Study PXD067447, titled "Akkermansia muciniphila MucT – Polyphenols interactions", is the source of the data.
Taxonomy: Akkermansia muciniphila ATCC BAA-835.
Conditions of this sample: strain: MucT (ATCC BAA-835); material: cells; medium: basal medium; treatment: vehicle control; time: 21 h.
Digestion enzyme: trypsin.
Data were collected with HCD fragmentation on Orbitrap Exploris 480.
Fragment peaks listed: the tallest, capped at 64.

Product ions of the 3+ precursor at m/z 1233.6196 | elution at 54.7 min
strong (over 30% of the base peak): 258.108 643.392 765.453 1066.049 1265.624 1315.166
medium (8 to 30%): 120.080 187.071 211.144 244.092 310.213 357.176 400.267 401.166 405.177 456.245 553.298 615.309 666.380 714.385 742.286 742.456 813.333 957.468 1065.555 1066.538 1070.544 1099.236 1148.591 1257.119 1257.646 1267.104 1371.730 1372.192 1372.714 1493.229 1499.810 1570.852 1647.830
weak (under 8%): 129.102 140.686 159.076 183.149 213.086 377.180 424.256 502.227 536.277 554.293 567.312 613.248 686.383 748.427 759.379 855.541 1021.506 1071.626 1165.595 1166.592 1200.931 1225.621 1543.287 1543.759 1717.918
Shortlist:
1) DAAFPLVNEIVPTSDPDEAFAGANWCLLVGSVPRK | 0.99
Modifications: none
Elemental formula: C167H256N42O51S
Backbone bonds with an ion: 20 of 34
Protein match: Malate dehydrogenase (mdh, B2UKY5)
Precursor neutral mass: 3697.837 Da
Order not fixed by the main ion series: D1-A2, N8-E9, P12-T13, S14-D15, P16-A19, G22-A23, N24-W25, C26-L27, G30-V32, P33-K35
Assigned peaks:
120.080 imm. F
129.102 y1-H2O
159.076 a2
183.149 int. PL-CO
187.071 b2
211.144 int. PL
213.086 int. DP
244.092 int. NE
258.108 b3
310.213 int. PLV
357.176 int. NEI
377.180 a4
400.267 y3
401.166 int. PTSD
405.177 b4
424.256 int. PLVN
456.245 int. LVNE
502.227 b5
553.298 int. PLVNE
613.248 int. PTSDPD
615.309 b6
643.392 y6
666.380 int. PLVNEI
686.383 y12^2
714.385 b7
742.456 y7
855.541 y8
957.468 b9
1065.555 y20^2
1066.049 y20^2 iso1
1070.544 b10
1071.626 y10
1166.592 y22^2
1257.119 y24-NH3^2
1265.624 y24^2
1315.166 y25^2
1371.730 y12
1493.229 y28^2
1499.810 y14
1570.852 y15
1647.830 y31^2
1717.918 y16